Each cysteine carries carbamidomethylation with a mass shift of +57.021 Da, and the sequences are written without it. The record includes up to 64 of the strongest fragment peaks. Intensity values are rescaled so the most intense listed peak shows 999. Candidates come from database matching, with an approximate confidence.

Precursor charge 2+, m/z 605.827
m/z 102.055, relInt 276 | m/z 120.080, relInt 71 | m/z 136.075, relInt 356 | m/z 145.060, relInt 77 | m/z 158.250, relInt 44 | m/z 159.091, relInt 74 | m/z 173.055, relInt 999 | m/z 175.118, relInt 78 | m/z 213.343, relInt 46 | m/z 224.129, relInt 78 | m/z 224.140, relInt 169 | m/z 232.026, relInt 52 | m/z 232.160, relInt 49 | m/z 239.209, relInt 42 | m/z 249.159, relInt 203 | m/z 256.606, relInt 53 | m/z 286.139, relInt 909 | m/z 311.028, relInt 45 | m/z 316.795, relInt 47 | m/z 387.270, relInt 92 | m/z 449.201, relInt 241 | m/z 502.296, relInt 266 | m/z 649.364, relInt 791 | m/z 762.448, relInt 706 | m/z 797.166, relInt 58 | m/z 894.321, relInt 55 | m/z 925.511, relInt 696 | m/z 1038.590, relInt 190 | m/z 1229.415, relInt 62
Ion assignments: 102.055 is E immonium | 120.080 is F immonium | 136.075 is Y immonium | 145.060 is a1 | 173.055 is b1 | 175.118 is y1 | 286.139 is b2 | 387.270 is y3 | 449.201 is b3 | 502.296 is y4 | 649.364 is y5 | 762.448 is y6 | 925.511 is y7 | 1038.590 is y8
Hits:
1. [Carbamyl]-ELYLFDVLR - 99%
Explained intensity: 84%
Bonds covered: 7 of 8
Species: Homo sapiens
Observed mass: 1209.639 Da

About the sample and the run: Sampled organism(s): Homo sapiens. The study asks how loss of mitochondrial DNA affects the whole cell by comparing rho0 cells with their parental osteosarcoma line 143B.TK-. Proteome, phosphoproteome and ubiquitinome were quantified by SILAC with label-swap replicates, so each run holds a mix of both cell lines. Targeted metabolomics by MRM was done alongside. Recorded for this sample: material: cells; strain: 143B.TK- and its rho0 derivative (mixed); method: SILAC labelling, Q Exactive; silac mix: rho0 cells versus parental 143B.TK- cells; fraction: pH 8. Proteolytic enzyme: trypsin. Fragmented using HCD.